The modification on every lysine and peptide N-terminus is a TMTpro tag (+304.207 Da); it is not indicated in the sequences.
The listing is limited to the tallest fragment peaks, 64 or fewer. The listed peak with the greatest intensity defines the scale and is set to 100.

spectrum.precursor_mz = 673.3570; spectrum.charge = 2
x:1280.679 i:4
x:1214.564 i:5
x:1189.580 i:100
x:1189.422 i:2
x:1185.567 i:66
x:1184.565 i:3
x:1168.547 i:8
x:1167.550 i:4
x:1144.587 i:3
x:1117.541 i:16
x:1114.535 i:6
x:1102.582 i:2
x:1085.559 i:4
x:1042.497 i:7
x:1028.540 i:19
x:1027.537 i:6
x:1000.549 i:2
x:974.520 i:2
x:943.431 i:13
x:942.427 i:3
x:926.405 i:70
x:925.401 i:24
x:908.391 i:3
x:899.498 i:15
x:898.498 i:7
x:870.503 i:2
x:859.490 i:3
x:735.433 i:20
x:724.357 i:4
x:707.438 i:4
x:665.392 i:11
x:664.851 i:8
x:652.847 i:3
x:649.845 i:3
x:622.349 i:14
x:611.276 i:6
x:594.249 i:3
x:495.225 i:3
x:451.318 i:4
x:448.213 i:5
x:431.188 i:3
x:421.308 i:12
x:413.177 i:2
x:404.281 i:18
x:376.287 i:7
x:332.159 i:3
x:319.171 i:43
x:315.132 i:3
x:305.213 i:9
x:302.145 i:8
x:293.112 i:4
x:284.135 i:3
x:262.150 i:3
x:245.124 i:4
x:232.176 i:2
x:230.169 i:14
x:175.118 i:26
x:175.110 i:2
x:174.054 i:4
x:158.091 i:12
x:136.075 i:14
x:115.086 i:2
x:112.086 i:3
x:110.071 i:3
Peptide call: VW(diox)LYEGSR [probable, 90%]
PTMs: dioxidation on W2; Formula: C55[13C]7H93N13[15N]2O18; Calculated monoisotopic mass: 1344.6999 Da; Intensity explained: 36%; Backbone bonds with an ion: 7 of 7; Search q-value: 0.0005; Source protein: Carnitine O-palmitoyltransferase 1, muscle isoform (Cpt1b, Q924X2); Location: 346-353; Residues whose order the peaks leave open: none
Ions assigned:
x:1280.679 i:4 assignment:?
x:1214.564 i:5 assignment:?
x:1189.580 i:100 assignment:?
x:1189.422 i:2 assignment:?
x:1185.567 i:66 assignment:?
x:1184.565 i:3 assignment:?
x:1168.547 i:8 assignment:?
x:1167.550 i:4 assignment:?
x:1144.587 i:3 assignment:?
x:1117.541 i:16 assignment:?
x:1114.535 i:6 assignment:?
x:1102.582 i:2 assignment:?
x:1085.559 i:4 assignment:?
x:1042.497 i:7 assignment:?
x:1028.540 i:19 assignment:?
x:1027.537 i:6 assignment:b5
x:1000.549 i:2 assignment:?
x:974.520 i:2 assignment:?
x:943.431 i:13 assignment:?
x:942.427 i:3 assignment:y7
x:926.405 i:70 assignment:?
x:925.401 i:24 assignment:y7-NH3
x:908.391 i:3 assignment:?
x:899.498 i:15 assignment:?
x:898.498 i:7 assignment:b4
x:870.503 i:2 assignment:a4
x:859.490 i:3 assignment:?
x:735.433 i:20 assignment:b3
x:724.357 i:4 assignment:y6
x:707.438 i:4 assignment:a3
x:665.392 i:11 assignment:?
x:664.851 i:8 assignment:?
x:652.847 i:3 assignment:?
x:649.845 i:3 assignment:?
x:622.349 i:14 assignment:b2
x:611.276 i:6 assignment:y5
x:594.249 i:3 assignment:y5-NH3
x:495.225 i:3 assignment:internal-W(diox)LY
x:451.318 i:4 assignment:?
x:448.213 i:5 assignment:y4
x:431.188 i:3 assignment:y4-NH3
x:421.308 i:12 assignment:?
x:413.177 i:2 assignment:?
x:404.281 i:18 assignment:b1
x:376.287 i:7 assignment:a1
x:332.159 i:3 assignment:?
x:319.171 i:43 assignment:y3
x:315.132 i:3 assignment:?
x:305.213 i:9 assignment:whole tag
x:302.145 i:8 assignment:y3-NH3
x:293.112 i:4 assignment:?
x:284.135 i:3 assignment:?
x:262.150 i:3 assignment:y2
x:245.124 i:4 assignment:y2-NH3
x:232.176 i:2 assignment:?
x:230.169 i:14 assignment:?
x:175.118 i:26 assignment:y1
x:175.110 i:2 assignment:?
x:174.054 i:4 assignment:?
x:158.091 i:12 assignment:y1-NH3
x:136.075 i:14 assignment:Y immonium
x:115.086 i:2 assignment:?
x:112.086 i:3 assignment:R-NH3 immonium
x:110.071 i:3 assignment:?

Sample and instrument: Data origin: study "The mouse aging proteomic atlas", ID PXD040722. Species sampled: Mus musculus. The sample: strain: C57BL/6J; genotype: wild type; mixed in run: ages 6, 15, 24 and 30 months. The digestion used trypsin. Note that the instrument was Orbitrap Fusion Lumos.